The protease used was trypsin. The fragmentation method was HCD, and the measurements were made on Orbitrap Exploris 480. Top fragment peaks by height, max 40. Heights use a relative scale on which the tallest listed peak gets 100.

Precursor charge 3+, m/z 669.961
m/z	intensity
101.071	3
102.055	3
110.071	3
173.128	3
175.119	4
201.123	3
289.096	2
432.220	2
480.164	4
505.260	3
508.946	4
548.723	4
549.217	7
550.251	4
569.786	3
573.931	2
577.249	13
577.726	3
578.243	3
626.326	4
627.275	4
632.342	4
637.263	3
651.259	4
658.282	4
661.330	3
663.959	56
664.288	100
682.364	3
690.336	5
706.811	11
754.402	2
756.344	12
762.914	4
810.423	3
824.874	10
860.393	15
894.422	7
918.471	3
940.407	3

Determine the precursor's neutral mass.
From (m/z − 1.00728) × 3 we get 2006.861 Da.

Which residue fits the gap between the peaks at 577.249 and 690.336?
The gap equals 113.087 and corresponds to leucine or isoleucine (L/I), which has a residue mass of 113.084.

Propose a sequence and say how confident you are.
1. QC(+57.02)AHVC(+57.02)RSDGFIGGQC(+57.02)R, high

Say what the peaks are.
101.07	a1
110.07	immonium H
175.12	y1
289.10	b2
480.16	b4-NH3
548.72	b9-H2O^2+
549.22	b9-NH3^2+
550.25	y14^3+
573.93	y15^3+
577.25	y5
577.73	b10-NH3^2+
627.28	y16^3+
651.26	b11-NH3^2+
663.96	prec-H2O^3+
664.29	prec-NH3^3+
690.34	y6
706.81	y12^2+
756.34	y13^2+
824.87	y14^2+
860.39	y15^2+
894.42	y8
940.41	y16^2+